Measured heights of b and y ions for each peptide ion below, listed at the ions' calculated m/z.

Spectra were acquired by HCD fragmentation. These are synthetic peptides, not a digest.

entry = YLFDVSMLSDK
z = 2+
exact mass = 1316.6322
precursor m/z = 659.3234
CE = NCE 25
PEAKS
147.113/1% y1,262.140/1% y2,277.155/37% b2,349.172/5% y3,424.223/3% b3,462.256/3% y4,
521.250/8% y9 2+,539.250/4% b4,577.792/2% y10 2+,593.296/4% y5,638.318/3% b5,680.328/20% y6,
779.397/12% y7,894.424/25% y8,969.475/1% b8,1041.492/100% y9,1154.576/8% y10
END

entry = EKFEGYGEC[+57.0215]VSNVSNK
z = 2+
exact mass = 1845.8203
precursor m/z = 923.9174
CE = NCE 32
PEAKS
147.113/26% y1,258.145/41% b2,261.156/42% y2,348.188/100% y3,405.213/76% b3,447.256/27% y4,
534.256/26% b4,561.299/28% y5,591.277/4% b5,648.331/69% y6,700.793/4% b12 2+,747.400/20% y7,
754.341/13% b6,793.843/4% b14 2+,795.349/6% y14 2+,811.362/6% b7,859.396/11% y15 2+,907.430/36% y8,
940.405/7% b8,1036.473/17% y9,1093.494/85% y10,1100.435/8% b9,1199.504/8% b10,1256.558/29% y11,
1286.536/4% b11,1313.579/61% y12,1400.579/7% b12,1442.622/30% y13,1499.647/8% b13,1589.690/31% y14
END

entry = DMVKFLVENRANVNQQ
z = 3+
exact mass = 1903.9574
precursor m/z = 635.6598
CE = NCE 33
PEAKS
147.076/100% y1,247.075/71% b2,275.135/11% y2,346.143/27% b3,389.178/8% y3,474.238/8% b4,
602.289/1% y5,616.826/11% b10 2+,621.307/25% b5,652.345/14% b11 2+,709.366/71% b12 2+,734.391/28% b6,
758.901/22% b13 2+,815.922/22% b14 2+,833.459/8% b7,879.951/6% b15 2+,962.502/2% b8
END

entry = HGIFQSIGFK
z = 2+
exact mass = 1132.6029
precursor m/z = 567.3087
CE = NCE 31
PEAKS
147.113/59% y1,195.088/77% b2,294.181/21% y2,308.172/34% b3,351.203/48% y3,464.287/10% y4,
551.319/21% y5,583.299/9% b5,670.331/15% b6,679.377/11% y6,783.415/11% b7,826.446/48% y7,
840.436/30% b8,939.530/33% y8,987.505/14% b9,996.551/100% y9
END

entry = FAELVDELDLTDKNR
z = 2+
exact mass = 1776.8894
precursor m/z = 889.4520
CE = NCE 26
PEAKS
175.119/5% y1,219.113/25% b2,289.162/7% y2,348.155/64% b3,417.257/28% y3,461.239/39% b4,
560.308/16% b5,609.802/5% y10 2+,633.331/18% y5,659.336/20% y11 2+,675.335/11% b6,715.878/36% y12 2+,
746.416/28% y6,780.399/30% y13 2+,804.377/13% b7,815.918/13% y14 2+,861.442/37% y7,917.461/5% b8,
974.527/26% y8,1032.488/11% b9,1103.569/29% y9,1218.596/100% y10,1317.664/54% y11,1430.749/12% y12,
1559.791/6% y13
END

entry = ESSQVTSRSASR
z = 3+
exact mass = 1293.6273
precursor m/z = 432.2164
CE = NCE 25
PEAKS
217.082/3% b2,332.180/13% y6 2+,382.704/65% y7 2+,432.238/100% y8 2+,496.268/11% y9 2+,539.784/21% y10 2+,
583.300/5% y11 2+
END